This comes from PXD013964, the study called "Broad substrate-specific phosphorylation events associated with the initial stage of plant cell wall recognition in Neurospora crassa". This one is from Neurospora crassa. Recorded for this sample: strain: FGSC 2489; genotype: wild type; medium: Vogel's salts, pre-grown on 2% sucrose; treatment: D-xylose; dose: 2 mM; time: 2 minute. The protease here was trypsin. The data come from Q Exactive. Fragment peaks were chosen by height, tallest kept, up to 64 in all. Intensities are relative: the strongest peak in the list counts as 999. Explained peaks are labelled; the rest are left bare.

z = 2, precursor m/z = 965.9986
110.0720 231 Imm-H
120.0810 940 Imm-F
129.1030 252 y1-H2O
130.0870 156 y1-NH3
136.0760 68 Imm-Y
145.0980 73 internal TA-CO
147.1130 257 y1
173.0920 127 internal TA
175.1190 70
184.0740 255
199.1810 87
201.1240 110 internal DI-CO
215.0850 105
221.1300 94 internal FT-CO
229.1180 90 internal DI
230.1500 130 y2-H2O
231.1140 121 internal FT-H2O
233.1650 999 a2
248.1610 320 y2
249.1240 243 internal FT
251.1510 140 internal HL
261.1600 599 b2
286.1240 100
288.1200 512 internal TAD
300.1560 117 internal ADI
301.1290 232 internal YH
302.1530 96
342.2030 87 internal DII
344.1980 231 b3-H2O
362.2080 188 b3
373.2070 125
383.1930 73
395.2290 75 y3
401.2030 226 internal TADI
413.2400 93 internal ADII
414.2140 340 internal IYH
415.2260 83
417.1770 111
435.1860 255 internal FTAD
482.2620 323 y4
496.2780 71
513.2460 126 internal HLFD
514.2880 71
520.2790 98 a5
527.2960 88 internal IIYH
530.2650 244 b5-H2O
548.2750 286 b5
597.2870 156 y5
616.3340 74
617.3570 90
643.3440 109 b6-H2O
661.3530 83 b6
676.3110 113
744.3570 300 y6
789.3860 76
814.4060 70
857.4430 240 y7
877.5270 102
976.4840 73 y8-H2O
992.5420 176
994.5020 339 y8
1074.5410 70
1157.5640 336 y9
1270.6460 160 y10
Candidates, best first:
- IFTADIIYHLFDSFTK (confident)
Mods: none | Molecular formula: C94H135N19O25 | Calculated monoisotopic mass: 1929.9877 Da | Mass error: -2.6 ppm | Explained intensity: 84% | From protein: Eukaryotic translation initiation factor 5B (NCU05270, Q7S829) | Residues: 934-949 | Measured neutral mass: 1929.983 Da | Order not fixed by the main ion series: I1-F2, A4-D5